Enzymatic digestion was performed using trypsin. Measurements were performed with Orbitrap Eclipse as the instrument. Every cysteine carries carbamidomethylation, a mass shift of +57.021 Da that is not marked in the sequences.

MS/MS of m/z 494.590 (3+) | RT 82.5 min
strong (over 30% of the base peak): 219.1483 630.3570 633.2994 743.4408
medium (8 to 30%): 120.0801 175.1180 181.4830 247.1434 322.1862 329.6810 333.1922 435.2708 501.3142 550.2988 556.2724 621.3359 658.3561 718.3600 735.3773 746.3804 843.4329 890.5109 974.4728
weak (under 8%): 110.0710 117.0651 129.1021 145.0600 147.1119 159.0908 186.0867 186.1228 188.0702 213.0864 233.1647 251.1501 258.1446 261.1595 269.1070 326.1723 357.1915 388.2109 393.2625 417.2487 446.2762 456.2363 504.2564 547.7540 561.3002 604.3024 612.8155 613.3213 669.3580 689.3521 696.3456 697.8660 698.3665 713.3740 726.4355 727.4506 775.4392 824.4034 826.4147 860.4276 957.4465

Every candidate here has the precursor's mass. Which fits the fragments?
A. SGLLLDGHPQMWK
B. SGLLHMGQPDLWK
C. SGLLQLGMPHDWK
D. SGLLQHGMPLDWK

Choose B, SGLLHMGQPDLWK.

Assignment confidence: 99%
Labelled peaks:
110.0710: imm(H)
117.0651: a2+
129.1021: y1-H2O+
145.0600: b2+
147.1119: y1+
159.0908: imm(W)
258.1446: b3+
326.1723: internal PDL
329.6810: y5++
333.1922: y2+
446.2762: y3+
547.7540: y9-NH3++
556.2724: y9++
561.3002: y4+
604.3024: y10-NH3++
612.8155: y10++
613.3213: y10++ iso1
658.3561: y5+
669.3580: y11++
689.3521: y12-NH3++
696.3456: b7+
697.8660: y12++
698.3665: y12++ iso1
824.4034: b8+
826.4147: y7-NH3+
843.4329: y7+
957.4465: y8-NH3+
974.4728: y8+